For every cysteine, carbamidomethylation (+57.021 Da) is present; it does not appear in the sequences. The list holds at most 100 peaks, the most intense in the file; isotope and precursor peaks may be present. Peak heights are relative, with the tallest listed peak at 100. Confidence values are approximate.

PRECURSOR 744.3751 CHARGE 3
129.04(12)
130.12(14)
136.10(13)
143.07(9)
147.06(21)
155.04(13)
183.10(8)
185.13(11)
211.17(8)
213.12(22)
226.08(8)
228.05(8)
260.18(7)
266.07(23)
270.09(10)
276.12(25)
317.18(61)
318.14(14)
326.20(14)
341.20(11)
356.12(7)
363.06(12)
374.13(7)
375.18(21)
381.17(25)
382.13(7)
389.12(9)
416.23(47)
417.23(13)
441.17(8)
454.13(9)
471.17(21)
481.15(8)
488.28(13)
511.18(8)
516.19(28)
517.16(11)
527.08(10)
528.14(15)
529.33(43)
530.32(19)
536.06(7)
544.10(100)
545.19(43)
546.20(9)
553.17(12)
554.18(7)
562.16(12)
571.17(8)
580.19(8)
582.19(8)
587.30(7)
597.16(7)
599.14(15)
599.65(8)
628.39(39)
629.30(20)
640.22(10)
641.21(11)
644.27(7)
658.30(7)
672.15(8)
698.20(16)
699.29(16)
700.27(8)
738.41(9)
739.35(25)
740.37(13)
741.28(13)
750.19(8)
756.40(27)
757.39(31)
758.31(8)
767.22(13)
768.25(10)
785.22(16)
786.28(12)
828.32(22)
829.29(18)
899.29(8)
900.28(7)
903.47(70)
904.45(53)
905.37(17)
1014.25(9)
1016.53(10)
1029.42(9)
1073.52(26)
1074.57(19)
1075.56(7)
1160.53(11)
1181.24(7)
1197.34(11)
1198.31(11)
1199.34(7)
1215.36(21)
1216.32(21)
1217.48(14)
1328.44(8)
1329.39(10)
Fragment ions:
m/z 147.06: y1
m/z 260.18: y2
m/z 317.18: y3
m/z 416.23: y4
m/z 529.33: y5
m/z 628.39: y6
m/z 756.40: y7
m/z 903.47: y8
m/z 1016.53: y9
m/z 1073.52: y10
m/z 266.07: b2
m/z 381.17: b3
m/z 544.10: b4
m/z 641.21: b5
m/z 698.20: b6
m/z 785.22: b7
m/z 899.29: b8
m/z 1014.25: b9
m/z 536.06: b10++
m/z 580.19: b11++
m/z 1215.36: b12
m/z 1328.44: b13
m/z 129.04: y1-H2O
m/z 363.06: b3-H2O
m/z 599.14: b12-H2O++
m/z 516.19: a4
m/z 767.22: b7-H2O or y15++
m/z 136.10: imm Y
m/z 382.13: b3 13C
m/z 417.23: y4 13C
m/z 530.32: y5 13C
m/z 545.19: b4 13C
m/z 629.30: y6 13C
m/z 1074.57: y10 13C
Peptide: HQDYPGSNN[Deamidated]GSGLFQVLVGLK
Estimated probability: 70%
Runners-up: HQDYPGSN[Deamidated]NGSGLFQVLVGLK - 10%
Neutral mass: 2230.103 Da

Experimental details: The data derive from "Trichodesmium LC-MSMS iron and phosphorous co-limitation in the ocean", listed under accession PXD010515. The sample is from Trichodesmium erythraeum IMS101. The sample: strain: IMS101. For digestion, trypsin was used. Instrument | Orbitrap Fusion. Fragment tolerance: 0.5 m/z.